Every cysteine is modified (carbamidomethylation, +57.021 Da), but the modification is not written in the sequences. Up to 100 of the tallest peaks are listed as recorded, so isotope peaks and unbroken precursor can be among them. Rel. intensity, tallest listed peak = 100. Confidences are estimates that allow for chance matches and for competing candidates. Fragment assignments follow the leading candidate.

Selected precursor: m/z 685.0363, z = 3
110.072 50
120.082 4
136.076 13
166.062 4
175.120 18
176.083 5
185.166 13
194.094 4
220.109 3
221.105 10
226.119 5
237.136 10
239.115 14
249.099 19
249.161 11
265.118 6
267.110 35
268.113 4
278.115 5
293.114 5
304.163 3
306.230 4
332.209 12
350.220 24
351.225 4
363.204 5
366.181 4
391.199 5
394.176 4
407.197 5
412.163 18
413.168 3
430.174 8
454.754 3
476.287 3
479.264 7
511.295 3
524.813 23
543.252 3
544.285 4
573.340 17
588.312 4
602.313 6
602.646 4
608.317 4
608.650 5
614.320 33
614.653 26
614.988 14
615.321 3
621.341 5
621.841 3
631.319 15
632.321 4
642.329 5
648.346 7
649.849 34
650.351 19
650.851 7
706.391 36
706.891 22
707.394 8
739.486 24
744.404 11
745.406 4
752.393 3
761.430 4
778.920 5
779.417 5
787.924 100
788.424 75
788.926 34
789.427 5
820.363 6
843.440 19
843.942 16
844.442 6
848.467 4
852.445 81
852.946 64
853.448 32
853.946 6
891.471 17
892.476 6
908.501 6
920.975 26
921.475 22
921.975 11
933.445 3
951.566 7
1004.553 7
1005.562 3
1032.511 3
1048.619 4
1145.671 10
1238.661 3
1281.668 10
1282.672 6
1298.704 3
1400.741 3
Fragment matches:
mz,ion
175.120,y(1)
304.163,y(2)
648.346,y(5)
761.430,y(6)
908.501,y(7)
454.754,y(7)^2
511.295,y(8)^2
621.341,y(10)^2
649.849,y(11)^2
706.391,y(12)^2
787.924,y(13)^2
852.445,y(14)^2
920.975,y(15)^2
614.320,y(15)^3
350.220,b(3)
479.264,b(4)
642.329,b(5)
1032.511,b(9)
544.285,y(4)-NH3
631.319,y(5)-NH3
744.404,y(6)-NH3
891.471,y(7)-NH3
1004.553,y(8)-NH3
1281.668,y(11)-NH3
778.920,y(13)-H2O^2
843.440,y(14)-H2O^2
332.209,b(3)-H2O
185.166,a(2)
237.136,int VH
239.115,int HE-CO
249.099,int HE-H2O
265.118,int EY-CO
267.110,int HE
278.115,int GGY
293.114,int EY
366.181,int VHE
391.199,int YIGG
412.163,int HEY-H2O
430.174,int HEY
110.072,imm(H)
120.082,imm(F)
136.076,imm(Y)
268.113,int HE M+1
351.225,b(3) M+1
413.168,int HEY-H2O M+1
614.653,y(15)^3 M+1
614.988,y(15)^3 M+2
615.321,y(15)^3 M+3
621.841,y(10)^2 M+1
632.321,y(5)-NH3 M+1
650.351,y(11)^2 M+1
650.851,y(11)^2 M+2
706.891,y(12)^2 M+1
707.394,y(12)^2 M+2
745.406,y(6)-NH3 M+1
779.417,y(13)-H2O^2 M+1
788.424,y(13)^2 M+1
788.926,y(13)^2 M+2
789.427,y(13)^2 M+3
843.942,y(14)-H2O^2 M+1
844.442,y(14)-H2O^2 M+2
852.946,y(14)^2 M+1
853.448,y(14)^2 M+2
853.946,y(14)^2 M+3
892.476,y(7)-NH3 M+1
921.475,y(15)^2 M+1
921.975,y(15)^2 M+2
1005.562,y(8)-NH3 M+1
1282.672,y(11)-NH3 M+1
Ranked matches: {"IVHEYIGGYIFLSTRER": 0.99}
PTMs: none
Calculated mass: 2052.0793 Da
Precursor error: +3.8 ppm
Intensity explained: 85%
Backbone bonds with an ion: 12 of 16
From protein: Fermitin family homolog 3 (FERMT3, Q86UX7)
Protein's organism: Homo sapiens
Neutral mass: 2052.087 Da

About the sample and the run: Sampled organism(s): Homo sapiens. Enzyme used for proteolysis: trypsin. Fragmentation type: HCD.